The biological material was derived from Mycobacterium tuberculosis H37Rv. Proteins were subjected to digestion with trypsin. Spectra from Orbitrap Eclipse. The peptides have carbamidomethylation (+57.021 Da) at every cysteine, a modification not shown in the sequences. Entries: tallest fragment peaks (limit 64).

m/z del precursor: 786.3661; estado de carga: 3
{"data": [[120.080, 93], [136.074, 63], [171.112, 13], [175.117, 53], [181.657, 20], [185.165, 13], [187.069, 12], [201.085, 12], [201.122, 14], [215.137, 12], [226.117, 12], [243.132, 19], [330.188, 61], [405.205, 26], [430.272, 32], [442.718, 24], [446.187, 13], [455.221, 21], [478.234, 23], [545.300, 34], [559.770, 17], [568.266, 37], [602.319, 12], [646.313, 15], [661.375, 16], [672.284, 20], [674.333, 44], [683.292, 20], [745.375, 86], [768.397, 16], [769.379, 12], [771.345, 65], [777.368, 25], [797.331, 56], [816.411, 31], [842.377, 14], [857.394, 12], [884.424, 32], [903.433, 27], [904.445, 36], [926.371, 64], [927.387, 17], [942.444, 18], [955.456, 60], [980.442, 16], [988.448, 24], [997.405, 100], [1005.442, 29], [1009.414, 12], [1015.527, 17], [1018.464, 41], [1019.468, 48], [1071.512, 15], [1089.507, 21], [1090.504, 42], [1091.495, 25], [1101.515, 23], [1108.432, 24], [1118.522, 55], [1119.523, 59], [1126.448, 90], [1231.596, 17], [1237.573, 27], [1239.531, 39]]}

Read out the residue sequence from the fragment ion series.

The precursor appears at m/z 786.3661 with charge 3+; its neutral mass is 2356.076 Da.

y ladder, starting at 19.018 for water plus a proton, read from the C-terminus:
y1 175.117: +156.099 = R
y3 405.205: +230.088 = possibly E + T (order not shown)
y4 568.266: +163.061 = Y
y5 683.292: +115.026 = D
y6 797.331: +114.039 = N
y7 926.371: +129.040 = E
y8 997.405: +71.034 = A
y9 1126.448: +129.043 = E
y10 1239.531: +113.083 = L/I
Step from the final y ion to the whole peptide (MH+): 1117.55 = a gap of unknown composition

The b series is read from the N-terminus and starts from a proton (1.007):
b 446.187: +445.180 = a gap of unknown composition
b 672.284: +226.097 = possibly E + P (order not shown)
b 771.345: +99.061 = V
b 884.424: +113.079 = L/I
b 955.456: +71.032 = A
b 1118.522: +163.066 = Y
b 1231.596: +113.074 = L/I

Partial sequence: (445.180 Da)(226.097 Da)VLAYLEAENDY(230.088 Da)R. Leu and Ile weigh the same, so both are written L.

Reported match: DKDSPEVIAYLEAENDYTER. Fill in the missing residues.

445.180 Da is DKDS, whose residues add up to 445.181.
226.097 Da is PE, whose residues add up to 226.095.
230.088 Da is TE, whose residues add up to 230.090.
The peptide's calculated mass is 2356.071 Da.

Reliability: very high, 99%
Peak assignments: y1 at 175.117 | y3 at 405.205 | y4 at 568.266 | y5 at 683.292 | y6 at 797.331 | y7 at 926.371 | y8 at 997.405 | y9 at 1126.448 | y10 at 1239.531 | b4 at 446.187 | b6 at 672.284 | b7 at 771.345 | b8 at 884.424 | b8^2 at 442.718 | b9 at 955.456 | b9^2 at 478.234 | b10 at 1118.522 | b10^2 at 559.770 | b11 at 1231.596 | y9-H2O at 1108.432 | b2-H2O at 226.117 | b10-NH3 at 1101.515 | b18-H2O^2 at 1018.464 | internal EA at 201.085 | internal LE-CO at 215.137 | internal LE at 243.132 | immonium Y at 136.074 | b10 13C at 1119.523
Another precursor seems to contribute: LGSAGSPGSGSFLFADSAAEDAALR (3+), giving b2 at 171.112 | y4 at 430.272 | y5 at 545.300 | y6 at 674.333 | y7 at 745.375 | y8 at 816.411 | y11 at 1089.507